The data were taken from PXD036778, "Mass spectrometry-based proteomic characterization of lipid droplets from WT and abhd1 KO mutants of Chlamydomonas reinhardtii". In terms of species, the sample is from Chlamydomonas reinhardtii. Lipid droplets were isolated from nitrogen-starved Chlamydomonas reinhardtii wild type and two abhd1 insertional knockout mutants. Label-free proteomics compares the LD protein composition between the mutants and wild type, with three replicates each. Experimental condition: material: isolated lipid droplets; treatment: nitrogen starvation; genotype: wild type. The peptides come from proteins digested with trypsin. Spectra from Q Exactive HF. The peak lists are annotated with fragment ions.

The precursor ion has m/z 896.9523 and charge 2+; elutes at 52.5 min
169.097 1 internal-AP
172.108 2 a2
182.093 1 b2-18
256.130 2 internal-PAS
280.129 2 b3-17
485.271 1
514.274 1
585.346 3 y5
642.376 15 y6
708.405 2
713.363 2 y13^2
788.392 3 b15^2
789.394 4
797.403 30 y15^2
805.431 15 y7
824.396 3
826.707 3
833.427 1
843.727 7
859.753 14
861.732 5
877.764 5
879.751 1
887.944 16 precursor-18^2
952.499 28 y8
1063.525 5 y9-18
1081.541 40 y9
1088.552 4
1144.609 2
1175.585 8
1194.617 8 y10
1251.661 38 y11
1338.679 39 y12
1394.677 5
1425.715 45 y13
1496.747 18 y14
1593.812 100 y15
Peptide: QAPASSGIEFYGPNRAK - 99%
Formula: C79H121N23O25
Theoretical neutral mass: 1791.8904 Da
Mass error: -0.2 ppm
Share of listed intensity explained: 86%
Cleavages seen: 12 of 16
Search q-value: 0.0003
Source protein: Chlorophyll a-b binding protein, chloroplastic (LhcII-1.3, Q93WL4)
Protein positions: 31-47
Residues whose order the peaks leave open: Q1-A2, P13-R15, A16-K17